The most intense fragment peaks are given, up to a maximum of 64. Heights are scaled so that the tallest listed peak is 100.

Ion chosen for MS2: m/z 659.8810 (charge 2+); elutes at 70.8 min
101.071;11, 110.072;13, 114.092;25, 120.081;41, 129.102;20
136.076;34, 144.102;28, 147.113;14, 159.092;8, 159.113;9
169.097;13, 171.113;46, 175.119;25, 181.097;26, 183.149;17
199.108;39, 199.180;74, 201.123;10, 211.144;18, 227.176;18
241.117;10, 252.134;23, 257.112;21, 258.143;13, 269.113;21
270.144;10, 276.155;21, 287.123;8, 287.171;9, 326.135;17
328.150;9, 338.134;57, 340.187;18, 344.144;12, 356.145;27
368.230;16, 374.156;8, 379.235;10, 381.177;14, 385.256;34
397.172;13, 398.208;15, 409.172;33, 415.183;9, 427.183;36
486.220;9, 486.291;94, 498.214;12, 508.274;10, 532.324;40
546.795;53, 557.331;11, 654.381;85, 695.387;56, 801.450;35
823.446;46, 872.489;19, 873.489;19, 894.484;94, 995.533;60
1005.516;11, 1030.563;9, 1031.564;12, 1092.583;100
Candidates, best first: {"LIPTAQYFPLR": "99%"}
Modified residues: none
Mass error: +2.2 ppm
Intensity explained: 52%
Bond coverage: 9 of 10
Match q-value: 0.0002
Protein match: Nucleolar complex protein 2 (Noc2, Q9VIF0)
Residues: 462-472
Organism: Drosophila melanogaster
Measured neutral mass: 1317.747 Da
Marked peaks: [(175.12, "y1+"), (385.26, "y3+"), (532.32, "y4+"), (695.39, "y5+"), (823.45, "y6+"), (894.48, "y7+"), (995.53, "y8+"), (1092.58, "y9+"), (546.80, "y9++"), (227.18, "b2+"), (1031.56, "b9+"), (368.23, "y3-NH3+"), (199.18, "a2+"), (171.11, "internal-PT-CO"), (181.10, "internal-PT-H2O"), (183.15, "internal-IP-CO"), (199.11, "internal-PT"), (211.14, "internal-IP"), (252.13, "internal-PTA-H2O"), (270.14, "internal-PTA"), (101.07, "Q immonium"), (120.08, "F immonium"), (136.08, "Y immonium")]

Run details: Sample species: Drosophila melanogaster. Peptides were generated by digestion with trypsin. Tandem mass spectra were obtained on Q Exactive by means of HCD fragmentation.